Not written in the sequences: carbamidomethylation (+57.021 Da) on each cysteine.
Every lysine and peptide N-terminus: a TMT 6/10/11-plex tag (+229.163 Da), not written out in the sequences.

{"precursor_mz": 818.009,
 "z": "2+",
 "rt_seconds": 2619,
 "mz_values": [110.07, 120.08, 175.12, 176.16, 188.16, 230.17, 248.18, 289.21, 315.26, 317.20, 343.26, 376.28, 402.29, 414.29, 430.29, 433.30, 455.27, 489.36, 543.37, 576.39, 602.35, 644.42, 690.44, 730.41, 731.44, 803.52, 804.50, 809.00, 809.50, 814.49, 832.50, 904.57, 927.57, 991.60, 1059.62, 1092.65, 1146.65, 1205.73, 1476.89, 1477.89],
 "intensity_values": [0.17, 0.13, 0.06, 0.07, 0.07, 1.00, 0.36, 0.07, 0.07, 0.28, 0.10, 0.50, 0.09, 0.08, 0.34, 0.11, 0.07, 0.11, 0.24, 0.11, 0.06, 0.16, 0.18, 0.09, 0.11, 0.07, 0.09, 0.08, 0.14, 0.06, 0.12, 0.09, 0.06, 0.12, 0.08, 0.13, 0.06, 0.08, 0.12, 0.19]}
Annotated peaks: y1+ +K at 376.28 | y2+ +I at 489.36 | y3+ +S at 576.39 | y4+ +N at 690.44 | y5+ +I at 803.52 | y6+ +T at 904.57 | y7+ +S at 991.60 | y8+ +T at 1092.65 | y9+ +L at 1205.73 | b1+ +S at 317.20 | b2+ +L at 430.29 | b3+ +L at 543.37 | b4+ +T at 644.42 | b5+ +S at 731.44 | b6+ +T at 832.50 | b8+ +IN at 1059.62 | b9+ +S at 1146.65 | b6-H2O+ at 814.49 | b7-H2O+ at 927.57 | a1+ at 289.21 | a2+ at 402.29 | a6+ at 804.50 | precursor-H2O++ at 809.00 | precursor-NH3++ at 809.50 | intact tag at 230.17
Candidate sequences:
* SLLTSTINSIK, 99%
Formula: C67[13C]8H133N15[15N]2O22; Explained intensity: 71%; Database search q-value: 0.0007; From protein: Unconventional myosin-Va (MYO5A, Q9Y4I1); Residues: 1531-1541; Taxon: Homo sapiens; Observed mass: 1634.003 Da

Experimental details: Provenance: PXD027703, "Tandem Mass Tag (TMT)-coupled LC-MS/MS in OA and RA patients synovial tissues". The biological material was derived from Homo sapiens. Conditions of this sample: run type: fraction series; material: synovial tissue; mixed groups: rheumatoid arthritis pools and osteoarthritis pools; extract: high pH reversed-phase peptide fraction. The protease used was trypsin. Precursors were fragmented using HCD; instrument: Q Exactive.